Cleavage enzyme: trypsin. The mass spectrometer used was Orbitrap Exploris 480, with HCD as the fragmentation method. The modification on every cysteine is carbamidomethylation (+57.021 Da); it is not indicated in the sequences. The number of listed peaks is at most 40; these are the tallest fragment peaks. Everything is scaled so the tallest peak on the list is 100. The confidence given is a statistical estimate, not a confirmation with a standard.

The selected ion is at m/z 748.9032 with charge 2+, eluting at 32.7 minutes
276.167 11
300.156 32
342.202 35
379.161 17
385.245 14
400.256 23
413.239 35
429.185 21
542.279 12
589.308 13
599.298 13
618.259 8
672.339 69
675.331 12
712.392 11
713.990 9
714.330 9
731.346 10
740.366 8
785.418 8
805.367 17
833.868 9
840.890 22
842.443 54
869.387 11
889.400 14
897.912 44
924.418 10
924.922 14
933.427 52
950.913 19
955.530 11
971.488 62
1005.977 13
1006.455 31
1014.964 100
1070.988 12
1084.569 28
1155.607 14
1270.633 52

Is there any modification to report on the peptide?
No, none to report.

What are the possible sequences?
ILDALEGLPAMEPK (almost certain, 99%)

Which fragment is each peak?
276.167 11 n/a
300.156 32 int. LDA
342.202 35 b3
379.161 17 n/a
385.245 14 a4
400.256 23 n/a
413.239 35 b4
429.185 21 n/a
542.279 12 n/a
589.308 13 n/a
599.298 13 n/a
618.259 8 n/a
672.339 69 y6
675.331 12 n/a
712.392 11 b7
713.990 9 n/a
714.330 9 n/a
731.346 10 n/a
740.366 8 n/a
785.418 8 y7
805.367 17 n/a
833.868 9 n/a
840.890 22 n/a
842.443 54 y8
869.387 11 n/a
889.400 14 n/a
897.912 44 n/a
924.418 10 n/a
924.922 14 n/a
933.427 52 n/a
950.913 19 n/a
955.530 11 n/a
971.488 62 y9
1005.977 13 n/a
1006.455 31 n/a
1014.964 100 n/a
1070.988 12 n/a
1084.569 28 y10
1155.607 14 y11
1270.633 52 y12

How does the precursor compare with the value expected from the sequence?
The computed m/z is 748.9051; the error is therefore -2.5 ppm.

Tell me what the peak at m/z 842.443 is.
It is y8 at m/z 842.443: the last 8 residues (GLPAMEPK), charge 1+.

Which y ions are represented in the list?
y6, y7, y8, y9, y10, y11 and y12.

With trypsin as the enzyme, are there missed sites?
It has none.